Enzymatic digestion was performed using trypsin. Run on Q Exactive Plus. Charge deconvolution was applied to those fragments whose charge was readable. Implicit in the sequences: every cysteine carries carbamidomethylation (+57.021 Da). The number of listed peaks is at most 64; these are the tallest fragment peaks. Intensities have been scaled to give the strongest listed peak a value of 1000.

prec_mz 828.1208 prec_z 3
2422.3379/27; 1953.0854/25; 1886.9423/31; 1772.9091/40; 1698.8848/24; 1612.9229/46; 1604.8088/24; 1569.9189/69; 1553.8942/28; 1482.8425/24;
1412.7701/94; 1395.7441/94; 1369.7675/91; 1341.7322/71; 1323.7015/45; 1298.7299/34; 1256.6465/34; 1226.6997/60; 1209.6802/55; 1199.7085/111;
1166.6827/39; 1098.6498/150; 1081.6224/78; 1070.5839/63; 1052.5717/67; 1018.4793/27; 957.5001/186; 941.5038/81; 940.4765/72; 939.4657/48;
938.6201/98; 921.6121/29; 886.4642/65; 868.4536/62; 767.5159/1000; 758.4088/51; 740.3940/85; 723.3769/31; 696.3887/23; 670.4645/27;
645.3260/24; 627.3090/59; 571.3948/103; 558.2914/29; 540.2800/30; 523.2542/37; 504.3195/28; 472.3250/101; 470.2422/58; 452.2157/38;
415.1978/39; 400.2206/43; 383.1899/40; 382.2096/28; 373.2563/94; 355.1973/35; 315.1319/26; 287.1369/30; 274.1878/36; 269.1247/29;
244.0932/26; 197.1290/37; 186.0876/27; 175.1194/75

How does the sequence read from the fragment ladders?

Neutral mass 2481.341 Da (precursor m/z 828.1208, 3+).

The y-ion series, read from the C-terminus, with a start of 19.018 (water plus a proton):
y1 175.1194: +156.1016 = R
y2 274.1878: +99.0684 = V
y3 373.2563: +99.0685 = V
y4 472.3250: +99.0687 = V
y5 571.3948: +99.0698 = V
y6 670.4645: +99.0697 = V
y7 767.5159: +97.0514 = P
y8 938.6201: +171.1042 = K(+43.01)
y9 1098.6498: +160.0297 = C(+57.02)
y10 1226.6997: +128.0499 = Q
y11 1341.7322: +115.0325 = D
y12 1412.7701: +71.0379 = A
Difference between MH+ and the last y ion: 1069.58 = a gap (residues unknown)

Reading from the N-terminal end, the b series starts at a proton (1.007):
b2 186.0876: +185.0803 = a gap that may be A + N, or G + Q (this step gives no order)
b3 287.1369: +101.0493 = T
b4 400.2206: +113.0837 = L/I
b6 558.2914: +158.0708 = a gap that may be A + S, or G + T (this step gives no order)
b7 645.3260: +87.0346 = S
b8 758.4088: +113.0828 = L/I
b9 886.4642: +128.0554 = Q
b10 957.5001: +71.0359 = A
b11 1070.5839: +113.0838 = L/I
b? 1256.6465: +186.0626 = a gap that may be W, or A + D, or E + G (this step gives no order)

Partial sequence: (185.0803 Da)TL(158.0708 Da)SLQALADQCK(+43.01)PVVVVVR. I and L are not distinguished.

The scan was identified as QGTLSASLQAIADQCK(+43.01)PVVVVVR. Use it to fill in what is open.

QG accounts for the 185.0803 gap (calc. 185.080).
SA accounts for the 158.0708 gap (calc. 158.069).
Calculated mass 2481.337 Da; observed 2481.341 Da.

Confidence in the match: very likely
Fragment matches: 175.1194 (y(1)); 274.1878 (y(2)); 373.2563 (y(3)); 472.3250 (y(4)); 571.3948 (y(5)); 670.4645 (y(6)); 767.5159 (y(7)); 938.6201 (y(8)); 1098.6498 (y(9)); 1226.6997 (y(10)); 1341.7322 (y(11)); 1412.7701 (y(12)); 186.0876 (b(2)); 287.1369 (b(3)); 400.2206 (b(4)); 558.2914 (b(6)); 645.3260 (b(7)); 758.4088 (b(8)); 886.4642 (b(9)); 957.5001 (b(10)); 1070.5839 (b(11)); 1256.6465 (b(13)); 1081.6224 (y(9)-NH3); 1209.6802 (y(10)-NH3); 1395.7441 (y(12)-NH3); 269.1247 (b(3)-H2O); 382.2096 (b(4)-H2O); 383.1899 (b(4)-NH3); 540.2800 (b(6)-H2O); 627.3090 (b(7)-H2O); 740.3940 (b(8)-H2O); 868.4536 (b(9)-H2O); 940.4765 (b(10)-NH3); 1052.5717 (b(11)-H2O); 197.1290 (internal PV); 244.0932 (internal DQ); 315.1319 (internal ADQ)